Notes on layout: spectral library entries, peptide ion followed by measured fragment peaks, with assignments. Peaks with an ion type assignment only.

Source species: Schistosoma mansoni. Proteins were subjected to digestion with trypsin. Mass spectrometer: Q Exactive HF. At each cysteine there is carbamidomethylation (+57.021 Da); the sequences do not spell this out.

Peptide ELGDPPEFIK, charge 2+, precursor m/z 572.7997
84.045 (13) = E-H2O immonium / 84.081 (15) = K-NH3 immonium / 86.097 (53) = L/I immonium / 102.055 (8) = a1 / 120.081 (3) = F immonium /
129.102 (15) = y1-H2O / 130.086 (7) = y1-NH3 / 147.113 (9) = y1 / 215.139 (25) = a2 / 225.122 (11) = b2-H2O /
227.103 (3) = PE internal / 243.134 (2) = b2 / 260.196 (3) = y2 / 300.156 (1) = b3 / 324.154 (2) = PPE internal /
374.171 (5) = PEF internal / 407.265 (2) = y3 / 471.223 (4) = PPEF internal / 584.309 (10) = PPEFI internal / 633.359 (15) = y5 /
712.404 (8) = y6-H2O / 730.411 (100) = y6 / 902.464 (7) = y8
Certainty: probable

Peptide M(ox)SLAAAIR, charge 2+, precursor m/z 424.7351
60.045 (5) = S immonium / 86.097 (97) = L/I immonium / 104.053 (9) = M immonium / 143.081 (4) = AA internal / 157.133 (4) = LA-CO internal /
175.119 (25) = y1 / 183.113 (8) = SL-H2O internal / 185.129 (4) = LA internal / 201.123 (3) = SL internal / 207.080 (10) = a2 /
235.074 (13) = b2 / 256.165 (5) = LAA internal / 271.175 (5) = y2-NH3 / 284.160 (4) = b3-CH4SO / 288.202 (4) = y2 /
342.213 (4) = y3-NH3 / 348.159 (13) = b3 / 359.240 (4) = y3 / 430.277 (40) = y4 / 501.313 (100) = y5 /
614.397 (40) = y6 / 701.430 (14) = y7
Certainty: secure

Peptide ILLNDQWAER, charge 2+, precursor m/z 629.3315
87.055 (4) = N immonium / 101.071 (3) = Q immonium / 112.087 (2) = R-NH3 immonium / 175.119 (23) = y1 / 199.180 (51) = a2 /
200.138 (2) = LN-CO internal / 227.175 (25) = b2 / 228.134 (4) = LN internal / 375.198 (8) = y3 / 561.277 (14) = y4 /
672.309 (6) = y5-NH3 / 689.336 (27) = y5 / 804.362 (14) = y6 / 918.405 (56) = y7 / 1014.459 (5) = y8-NH3 /
1031.487 (100) = y8 / 1144.569 (12) = y9
Certainty: secure